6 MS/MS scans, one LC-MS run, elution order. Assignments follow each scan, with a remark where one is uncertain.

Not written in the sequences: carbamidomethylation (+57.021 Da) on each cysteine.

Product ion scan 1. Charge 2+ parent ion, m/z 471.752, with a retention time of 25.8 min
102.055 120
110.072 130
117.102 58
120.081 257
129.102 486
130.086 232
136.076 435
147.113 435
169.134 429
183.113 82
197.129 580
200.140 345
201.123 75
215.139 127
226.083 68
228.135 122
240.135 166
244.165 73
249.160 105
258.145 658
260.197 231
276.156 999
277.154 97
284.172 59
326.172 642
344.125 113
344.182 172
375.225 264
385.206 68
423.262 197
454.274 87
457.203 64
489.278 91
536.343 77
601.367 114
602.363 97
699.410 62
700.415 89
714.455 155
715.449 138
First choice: ENYLYLK - 90%
Marked peaks: y(1)-H2O+ 129.10, y(1)+ 147.11, imm Y 136.08, y(1)-NH3+ 130.09, y(2)+ 260.20, y(3)+ 423.26, a(1)+ 102.06, y(4)+ 536.34, b(2)-H2O+ 226.08, y(5)+ 699.41

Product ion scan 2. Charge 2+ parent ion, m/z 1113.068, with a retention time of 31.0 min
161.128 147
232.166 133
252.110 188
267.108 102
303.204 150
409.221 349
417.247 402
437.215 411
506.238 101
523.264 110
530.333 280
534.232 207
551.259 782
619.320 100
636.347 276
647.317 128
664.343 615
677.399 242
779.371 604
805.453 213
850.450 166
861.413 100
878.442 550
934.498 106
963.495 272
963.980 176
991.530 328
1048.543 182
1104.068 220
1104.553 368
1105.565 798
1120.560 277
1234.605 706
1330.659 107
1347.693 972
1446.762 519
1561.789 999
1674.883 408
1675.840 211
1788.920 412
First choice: no peptide assigned

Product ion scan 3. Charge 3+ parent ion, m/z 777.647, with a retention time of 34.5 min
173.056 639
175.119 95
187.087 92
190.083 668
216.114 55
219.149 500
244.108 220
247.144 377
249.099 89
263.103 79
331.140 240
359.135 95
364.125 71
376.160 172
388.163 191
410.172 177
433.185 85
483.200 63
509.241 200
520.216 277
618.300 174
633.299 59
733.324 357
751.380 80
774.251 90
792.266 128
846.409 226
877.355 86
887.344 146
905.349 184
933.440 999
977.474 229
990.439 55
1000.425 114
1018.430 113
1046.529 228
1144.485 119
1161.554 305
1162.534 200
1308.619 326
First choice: no reliable match
A peptide near this m/z would explain some peaks: VFFDISIDNSNAGR (2+, m/z 777.88): y(1)+ 175.12, b(2)+ 247.14, b(4)+ 509.24, y(6)+ 618.30, y(7)+ 733.32, y(8)+ 846.41, y(9)+ 933.44, y(10)+ 1046.53, y(11)+ 1161.55, y(12)+ 1308.62

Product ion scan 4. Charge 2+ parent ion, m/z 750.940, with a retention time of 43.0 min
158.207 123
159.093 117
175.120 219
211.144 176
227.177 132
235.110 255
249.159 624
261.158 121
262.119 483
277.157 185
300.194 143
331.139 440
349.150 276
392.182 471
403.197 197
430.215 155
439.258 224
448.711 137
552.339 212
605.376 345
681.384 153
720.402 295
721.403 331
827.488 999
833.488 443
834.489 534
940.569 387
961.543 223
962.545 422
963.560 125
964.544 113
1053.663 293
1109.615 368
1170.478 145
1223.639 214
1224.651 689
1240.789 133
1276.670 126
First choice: FNSVLIPLVELEK - 90%
Marked peaks: y(7)+ 827.49, b(2)+ 262.12, b(3)-H2O+ 331.14, y(8)+ 940.57, y(9)+ 1053.66, b(3)+ 349.15, internal PLVE 439.26, internal PLVEL 552.34, b(4)-H2O+ 430.22, internal PLVELE 681.38, internal SVL 300.19
Probable second peptide in the scan: LYDFQIDVLAFR (2+, m/z 750.40): y(1)+ 175.12, b(2)+ 277.16, b(3)+ 392.18, y(5)+ 605.38, y(6)+ 720.40, y(7)+ 833.49, y(8)+ 961.54, y(10)+ 1223.64

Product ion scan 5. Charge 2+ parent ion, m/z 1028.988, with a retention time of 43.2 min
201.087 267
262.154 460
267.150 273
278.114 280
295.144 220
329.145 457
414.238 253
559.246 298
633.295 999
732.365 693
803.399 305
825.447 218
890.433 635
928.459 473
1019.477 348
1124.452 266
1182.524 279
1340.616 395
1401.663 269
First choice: unidentified

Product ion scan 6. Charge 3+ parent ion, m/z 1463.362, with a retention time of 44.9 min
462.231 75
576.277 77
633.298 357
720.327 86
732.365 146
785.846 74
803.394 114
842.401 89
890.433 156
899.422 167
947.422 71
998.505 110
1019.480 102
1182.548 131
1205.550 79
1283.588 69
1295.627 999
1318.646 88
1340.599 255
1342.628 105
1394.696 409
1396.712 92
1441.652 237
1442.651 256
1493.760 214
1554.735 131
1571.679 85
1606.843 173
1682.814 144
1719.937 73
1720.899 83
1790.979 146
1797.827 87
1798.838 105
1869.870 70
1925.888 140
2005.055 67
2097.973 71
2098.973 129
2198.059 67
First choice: none found
A peptide near this m/z would explain some peaks: NM[Oxidation]ITGTSQADVALLVVPAEVGGFEGAFSK (2+, m/z 1462.75): y(8)+ 842.40, y(9)+ 899.42, b(12)+ 1205.55, y(13)+ 1295.63, y(14)+ 1394.70, y(15)+ 1493.76, y(16)+ 1606.84, y(17)+ 1719.94, y(18)+ 1790.98, y(20)+ 2005.06

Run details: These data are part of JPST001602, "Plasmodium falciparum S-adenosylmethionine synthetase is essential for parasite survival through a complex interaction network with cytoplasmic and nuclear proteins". Protein cleavage by trypsin. MS2 fragmentation method: HCD.